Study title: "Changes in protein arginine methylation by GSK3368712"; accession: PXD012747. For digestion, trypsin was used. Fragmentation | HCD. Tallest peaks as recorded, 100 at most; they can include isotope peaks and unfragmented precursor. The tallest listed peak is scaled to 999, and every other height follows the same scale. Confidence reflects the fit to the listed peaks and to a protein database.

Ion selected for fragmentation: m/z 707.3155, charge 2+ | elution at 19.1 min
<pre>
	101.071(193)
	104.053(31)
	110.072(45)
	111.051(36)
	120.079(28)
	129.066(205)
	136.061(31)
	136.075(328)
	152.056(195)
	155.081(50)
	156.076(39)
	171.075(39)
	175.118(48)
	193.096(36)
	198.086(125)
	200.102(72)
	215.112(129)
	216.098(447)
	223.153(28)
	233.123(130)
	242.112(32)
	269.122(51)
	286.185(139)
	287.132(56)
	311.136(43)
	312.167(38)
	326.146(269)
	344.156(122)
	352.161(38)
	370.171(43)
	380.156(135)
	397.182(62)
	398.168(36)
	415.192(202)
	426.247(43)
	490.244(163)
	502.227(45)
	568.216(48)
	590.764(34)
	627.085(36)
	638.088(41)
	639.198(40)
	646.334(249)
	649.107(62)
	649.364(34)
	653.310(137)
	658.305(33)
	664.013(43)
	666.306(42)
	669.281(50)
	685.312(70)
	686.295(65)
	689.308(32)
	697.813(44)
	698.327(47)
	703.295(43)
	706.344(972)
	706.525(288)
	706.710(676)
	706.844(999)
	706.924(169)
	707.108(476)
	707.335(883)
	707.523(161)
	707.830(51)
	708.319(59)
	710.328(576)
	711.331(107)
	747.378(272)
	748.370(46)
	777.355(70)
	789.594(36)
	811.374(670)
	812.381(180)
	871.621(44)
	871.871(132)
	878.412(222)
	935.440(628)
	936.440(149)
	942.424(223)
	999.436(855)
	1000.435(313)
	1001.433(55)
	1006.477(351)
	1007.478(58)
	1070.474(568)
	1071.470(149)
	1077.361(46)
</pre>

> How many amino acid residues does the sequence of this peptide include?
Residues: 14.

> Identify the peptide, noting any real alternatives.
1. GASQAGMTGYGM(+15.99)PR(+14.02) [high, 99%]

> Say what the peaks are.
101.07	a2
104.05	immonium M
129.07	b2
136.08	immonium Y
198.09	b3-H2O
200.10	internal-QA
216.10	b3
269.12	internal-ASQ-H2O
286.19	y2
287.13	internal-ASQ
326.15	b4-H2O
344.16	b4
397.18	b5-H2O
398.17	b5-NH3
415.19	b5
426.25	y4-CH4SO
490.24	y4
590.76	y11-H2O^2+
646.33	y6-CH4SO
653.31	y5
686.30	b8-H2O
710.33	y6
711.33	y6 M+1
747.38	y7-CH4SO
811.37	y7
812.38	y7 M+1
878.41	y8-CH4SO
935.44	y9-CH4SO
936.44	y9-CH4SO M+1
942.42	y8
999.44	y9
1000.44	y9 M+1
1001.43	y9 M+2
1006.48	y10-CH4SO
1007.48	y10-CH4SO M+1
1070.47	y10
1071.47	y10 M+1

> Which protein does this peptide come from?
Transgelin-2 (TAGLN2, P37802), residues 183 to 196; the same sequence is also encoded elsewhere (other genes: 1).

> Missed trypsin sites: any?
No.

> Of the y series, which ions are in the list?
y2, y4, y5, y6, y7, y8, y9 and y10.

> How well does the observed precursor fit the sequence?
Taking 707.3161 as the calculated m/z, the error equals -0.9 ppm.